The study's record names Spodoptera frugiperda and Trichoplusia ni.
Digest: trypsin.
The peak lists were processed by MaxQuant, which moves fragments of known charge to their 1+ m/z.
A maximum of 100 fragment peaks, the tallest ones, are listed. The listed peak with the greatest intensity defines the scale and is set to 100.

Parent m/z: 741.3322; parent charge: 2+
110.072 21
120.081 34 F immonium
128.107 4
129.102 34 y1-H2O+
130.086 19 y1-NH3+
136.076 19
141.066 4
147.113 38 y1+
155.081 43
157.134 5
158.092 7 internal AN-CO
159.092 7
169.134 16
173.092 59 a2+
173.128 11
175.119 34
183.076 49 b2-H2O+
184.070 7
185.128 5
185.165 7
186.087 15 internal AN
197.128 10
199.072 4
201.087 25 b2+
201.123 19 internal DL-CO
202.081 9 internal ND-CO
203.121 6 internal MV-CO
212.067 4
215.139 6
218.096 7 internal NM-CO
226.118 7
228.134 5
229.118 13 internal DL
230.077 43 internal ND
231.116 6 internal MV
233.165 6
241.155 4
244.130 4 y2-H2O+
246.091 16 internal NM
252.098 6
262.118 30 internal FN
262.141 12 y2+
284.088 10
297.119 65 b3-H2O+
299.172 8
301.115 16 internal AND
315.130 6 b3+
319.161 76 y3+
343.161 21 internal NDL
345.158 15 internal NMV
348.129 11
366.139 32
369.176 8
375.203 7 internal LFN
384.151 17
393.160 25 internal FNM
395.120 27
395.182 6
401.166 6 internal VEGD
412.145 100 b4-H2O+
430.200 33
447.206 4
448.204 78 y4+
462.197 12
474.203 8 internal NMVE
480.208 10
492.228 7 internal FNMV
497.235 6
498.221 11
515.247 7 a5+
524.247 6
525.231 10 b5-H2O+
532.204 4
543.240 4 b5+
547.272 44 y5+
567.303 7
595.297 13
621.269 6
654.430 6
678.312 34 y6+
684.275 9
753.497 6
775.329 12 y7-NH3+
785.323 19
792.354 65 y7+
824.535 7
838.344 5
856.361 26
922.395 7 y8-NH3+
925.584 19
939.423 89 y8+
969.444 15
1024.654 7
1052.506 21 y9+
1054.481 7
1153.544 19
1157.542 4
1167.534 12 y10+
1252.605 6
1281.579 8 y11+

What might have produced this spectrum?
EANDLFNMVEGDK
How sure: 99%

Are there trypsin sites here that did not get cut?
None were missed.

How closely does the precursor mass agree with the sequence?
Expected m/z 741.3325; deviation -0.4 ppm.

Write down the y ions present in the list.
y1, y2, y3, y4, y5, y6, y7, y8, y9, y10 and y11.

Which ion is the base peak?
That peak, m/z 412.145, is b4-H2O+: the first 4 residues (EAND), charge 1+ after loss of water.